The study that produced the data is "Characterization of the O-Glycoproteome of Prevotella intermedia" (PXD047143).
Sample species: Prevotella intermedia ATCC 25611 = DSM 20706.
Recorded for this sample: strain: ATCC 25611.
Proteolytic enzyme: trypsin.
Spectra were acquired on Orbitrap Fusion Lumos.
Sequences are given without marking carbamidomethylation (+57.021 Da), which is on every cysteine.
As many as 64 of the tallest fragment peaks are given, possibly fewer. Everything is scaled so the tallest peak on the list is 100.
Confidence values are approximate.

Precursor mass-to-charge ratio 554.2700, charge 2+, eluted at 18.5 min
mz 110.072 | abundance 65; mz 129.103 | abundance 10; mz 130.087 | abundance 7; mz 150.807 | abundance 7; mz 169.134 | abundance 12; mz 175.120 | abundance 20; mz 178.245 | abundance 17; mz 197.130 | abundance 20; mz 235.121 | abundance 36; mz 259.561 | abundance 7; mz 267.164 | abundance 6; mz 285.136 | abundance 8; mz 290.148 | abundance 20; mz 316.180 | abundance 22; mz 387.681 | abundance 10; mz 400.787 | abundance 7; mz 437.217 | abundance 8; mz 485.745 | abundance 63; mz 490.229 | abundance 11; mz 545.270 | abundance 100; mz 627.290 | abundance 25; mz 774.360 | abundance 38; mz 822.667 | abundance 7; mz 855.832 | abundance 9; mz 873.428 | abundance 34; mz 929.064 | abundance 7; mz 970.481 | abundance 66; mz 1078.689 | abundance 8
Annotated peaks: y(1) (175.120); y(2) (290.148); y(4) (490.229); y(5) (627.290); y(6) (774.360); y(6)++ (387.681); y(7) (873.428); y(7)++ (437.217); y(8) (970.481); y(8)++ (485.745); b(2) (235.121); b(3)-H2O (316.180); parent-H2O++ (545.270); PV-CO internal (169.134); PV internal (197.130); FH internal (285.136); immonium H (110.072)
Call: HPVFHAEDR
Chance of being right: 99%
Modifications: none; Monoisotopic mass: 1106.5257 Da; Bond coverage: 7 of 8; Measured neutral mass: 1106.525 Da; Residues whose order the peaks leave open: A6-E7